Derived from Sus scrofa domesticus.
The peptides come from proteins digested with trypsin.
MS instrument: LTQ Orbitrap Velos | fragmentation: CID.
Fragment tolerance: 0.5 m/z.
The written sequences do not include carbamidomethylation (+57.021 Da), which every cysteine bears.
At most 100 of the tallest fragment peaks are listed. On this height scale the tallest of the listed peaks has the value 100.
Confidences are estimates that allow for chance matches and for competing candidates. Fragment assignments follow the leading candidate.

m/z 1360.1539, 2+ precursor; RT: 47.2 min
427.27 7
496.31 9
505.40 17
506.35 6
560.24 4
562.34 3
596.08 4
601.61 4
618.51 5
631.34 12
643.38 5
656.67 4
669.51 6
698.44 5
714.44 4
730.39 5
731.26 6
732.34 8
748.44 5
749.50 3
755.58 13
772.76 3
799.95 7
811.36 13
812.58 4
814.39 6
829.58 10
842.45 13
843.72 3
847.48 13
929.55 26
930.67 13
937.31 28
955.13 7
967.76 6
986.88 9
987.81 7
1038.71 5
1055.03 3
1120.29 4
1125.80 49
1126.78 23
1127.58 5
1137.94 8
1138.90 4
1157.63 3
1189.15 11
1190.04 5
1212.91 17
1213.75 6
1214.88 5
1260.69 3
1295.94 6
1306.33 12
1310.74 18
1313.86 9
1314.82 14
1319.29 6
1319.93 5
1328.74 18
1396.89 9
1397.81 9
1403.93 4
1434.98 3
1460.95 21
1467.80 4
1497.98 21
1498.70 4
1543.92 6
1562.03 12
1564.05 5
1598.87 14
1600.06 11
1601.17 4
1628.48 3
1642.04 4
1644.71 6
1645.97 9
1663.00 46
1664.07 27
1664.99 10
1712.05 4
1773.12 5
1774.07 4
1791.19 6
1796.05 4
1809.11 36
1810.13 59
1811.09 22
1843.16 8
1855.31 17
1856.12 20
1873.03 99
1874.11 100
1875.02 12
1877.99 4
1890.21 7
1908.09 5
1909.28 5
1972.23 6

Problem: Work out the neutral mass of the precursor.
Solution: The neutral mass is 2718.293 Da, from (m/z − 1.00728) × 2.

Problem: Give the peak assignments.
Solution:
y5	505.40
y6	618.51
y7	755.58
y8	842.45
y9	929.55
y11	1125.80
y12	1212.91
y13	1313.86
y14	1460.95
y15	1562.03
y16	1663.00
y18	1873.03
y18++	937.31
y19	1972.23
y19++	986.88
b7	748.44
b8	847.48
b18	1877.99
y15-H2O	1543.92
y16-NH3	1645.97
b4-H2O	427.27
b7-H2O	730.39
b8-H2O	829.58
y5 isotope	506.35
b7 isotope	749.50
y9 isotope	930.67
y11 isotope	1126.78
y12 isotope	1213.75
y16 isotope	1664.07
y18 isotope	1874.11

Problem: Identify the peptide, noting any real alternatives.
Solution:
* EVDTSSEVPITTM(ox)TSPVSSHITATGR, 99%

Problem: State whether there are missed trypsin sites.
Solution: No site was missed.

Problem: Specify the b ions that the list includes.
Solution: b7, b8 and b18.

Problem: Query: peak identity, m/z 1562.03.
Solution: What appears at m/z 1562.03 is y15, namely the last 15 residues (TMTSPVSSHITATGR), charge 1+.

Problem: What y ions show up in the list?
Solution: y5, y6, y7, y8, y9, y11, y12, y13, y14, y15, y16, y18 and y19.